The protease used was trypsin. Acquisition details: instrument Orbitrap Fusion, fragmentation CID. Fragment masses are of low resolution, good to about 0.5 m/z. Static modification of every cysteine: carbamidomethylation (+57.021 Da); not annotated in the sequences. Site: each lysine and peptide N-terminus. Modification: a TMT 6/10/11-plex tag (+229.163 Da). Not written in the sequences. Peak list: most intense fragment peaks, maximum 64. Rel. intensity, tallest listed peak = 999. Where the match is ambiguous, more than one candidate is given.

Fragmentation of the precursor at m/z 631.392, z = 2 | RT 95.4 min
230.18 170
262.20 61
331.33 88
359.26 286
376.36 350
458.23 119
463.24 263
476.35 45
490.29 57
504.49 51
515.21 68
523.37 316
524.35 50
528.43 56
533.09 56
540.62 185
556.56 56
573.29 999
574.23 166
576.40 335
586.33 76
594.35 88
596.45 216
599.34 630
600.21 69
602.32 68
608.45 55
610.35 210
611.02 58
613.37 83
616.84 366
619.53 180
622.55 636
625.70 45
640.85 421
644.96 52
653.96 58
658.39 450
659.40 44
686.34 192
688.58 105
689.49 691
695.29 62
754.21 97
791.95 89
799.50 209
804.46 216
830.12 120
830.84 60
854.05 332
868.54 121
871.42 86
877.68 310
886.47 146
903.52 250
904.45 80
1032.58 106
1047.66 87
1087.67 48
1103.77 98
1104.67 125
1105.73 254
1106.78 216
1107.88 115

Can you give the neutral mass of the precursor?
1260.769 Da; that is (m/z − 1.00728) times 2.

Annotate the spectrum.
331.33	a1
359.26	b1 or y1-NH3
376.36	y1
458.23	b2
463.24	y2
573.29	b3
574.23	b3 isotope
576.40	y3
622.55	precursor-H2O++
686.34	b4
689.49	y4
799.50	b5
804.46	y5
868.54	b6-H2O
886.47	b6
903.52	y6
904.45	y6 isotope

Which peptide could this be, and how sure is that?
EVDILSK
Certainty: high

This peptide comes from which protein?
Serine/threonine-protein kinase mph1 (PAPYR_6888, A0ABQ8UEB5), residues 88 to 94.

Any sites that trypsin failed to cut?
Zero.